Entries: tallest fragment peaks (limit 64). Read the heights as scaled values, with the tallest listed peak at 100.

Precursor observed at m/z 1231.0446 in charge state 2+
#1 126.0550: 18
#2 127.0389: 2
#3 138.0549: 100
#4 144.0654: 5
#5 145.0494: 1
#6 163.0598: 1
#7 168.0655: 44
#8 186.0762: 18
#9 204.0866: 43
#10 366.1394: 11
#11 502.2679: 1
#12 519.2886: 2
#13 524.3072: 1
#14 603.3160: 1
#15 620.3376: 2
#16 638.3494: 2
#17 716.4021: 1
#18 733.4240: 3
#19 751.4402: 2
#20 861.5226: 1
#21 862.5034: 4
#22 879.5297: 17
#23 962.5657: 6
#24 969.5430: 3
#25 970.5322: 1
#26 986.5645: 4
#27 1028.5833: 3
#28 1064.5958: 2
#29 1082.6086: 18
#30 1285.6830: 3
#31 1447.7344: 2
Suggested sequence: KLN(+1581.56)YTLK
Certainty: 90%
Next best: n/a
Modified residues: an N-glycan of composition HexNAc3Hex6 on N3; Calculated mass: 2460.0776 Da; Precursor error: -1.2 ppm; Matched intensity: 86%; Measured neutral mass: 2460.075 Da
Peak assignments: y4+ = 524.31 | y5+ +N = 638.35 | y6+ +L = 751.44 | b4+ = 519.29 | b5+ +T = 620.34 | b6+ +L = 733.42 | b4-NH3+ = 502.27 | b5-NH3+ = 603.32 | b6-NH3+ = 716.40 | HexNAc fragment oxonium = 138.05 | HexNAc fragment oxonium = 144.07 | HexNAc-2H2O oxonium = 168.07 | HexNAc-H2O oxonium = 186.08 | HexNAc oxonium = 204.09 | HexHexNAc oxonium = 366.14 | Y0+ = 879.53 | Y1+ = 1082.61 | Y2+ = 1285.68 | Y3+ = 1447.73

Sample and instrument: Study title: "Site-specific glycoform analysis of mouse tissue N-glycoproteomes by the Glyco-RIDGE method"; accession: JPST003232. The specimen is from Mus musculus. Recorded for this sample: material: kidney. Enzymatic digestion was performed using trypsin. These spectra were measured on LTQ Orbitrap Velos.